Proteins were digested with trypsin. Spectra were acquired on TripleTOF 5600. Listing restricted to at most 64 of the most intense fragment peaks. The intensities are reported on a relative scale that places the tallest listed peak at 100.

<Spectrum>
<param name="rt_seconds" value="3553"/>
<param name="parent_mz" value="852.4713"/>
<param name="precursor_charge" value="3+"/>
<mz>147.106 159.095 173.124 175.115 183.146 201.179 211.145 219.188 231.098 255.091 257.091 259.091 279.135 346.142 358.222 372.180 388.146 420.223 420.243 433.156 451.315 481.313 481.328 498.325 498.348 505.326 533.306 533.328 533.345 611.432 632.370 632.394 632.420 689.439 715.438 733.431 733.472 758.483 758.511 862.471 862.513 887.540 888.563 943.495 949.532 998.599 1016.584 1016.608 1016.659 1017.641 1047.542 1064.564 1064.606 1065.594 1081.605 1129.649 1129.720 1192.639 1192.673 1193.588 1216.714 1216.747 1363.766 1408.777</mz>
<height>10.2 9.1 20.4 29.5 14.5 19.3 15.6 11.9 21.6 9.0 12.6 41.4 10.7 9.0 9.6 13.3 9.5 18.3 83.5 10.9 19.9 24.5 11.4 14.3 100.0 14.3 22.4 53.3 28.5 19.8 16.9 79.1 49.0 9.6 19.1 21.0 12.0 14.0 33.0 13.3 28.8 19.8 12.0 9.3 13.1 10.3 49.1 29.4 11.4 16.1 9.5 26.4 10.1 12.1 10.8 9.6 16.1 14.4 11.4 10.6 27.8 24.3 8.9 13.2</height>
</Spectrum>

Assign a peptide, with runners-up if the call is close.
(itraq8)-DIVTESDQFSIEEFIPLLR
How sure: 99%

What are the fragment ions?
| m/z | ion |
|---|---|
| 211.145 | int IP |
| 231.098 | int TE |
| 372.180 | int IEE |
| 420.243 | b1 |
| 433.156 | int TESD |
| 481.313 | y4-NH3 |
| 498.348 | y4 |
| 505.326 | a2 |
| 533.328 | b2 |
| 611.432 | y5 |
| 632.394 | b3 |
| 715.438 | b4-H2O |
| 733.431 | b4 |
| 758.483 | y6 |
| 862.471 | b5 |
| 887.540 | y7 |
| 949.532 | b6 |
| 1016.584 | y8 |
| 1064.564 | b7 |
| 1129.649 | y9 |
| 1216.714 | y10 |
| 1363.766 | y11 |

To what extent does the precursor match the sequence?
That is an error of +17.5 ppm, since the calculated m/z is 852.4564.

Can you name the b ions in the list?
b1, b2, b3, b4, b5, b6 and b7.

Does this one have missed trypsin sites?
None present.

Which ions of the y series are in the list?
y4, y5, y6, y7, y8, y9, y10 and y11.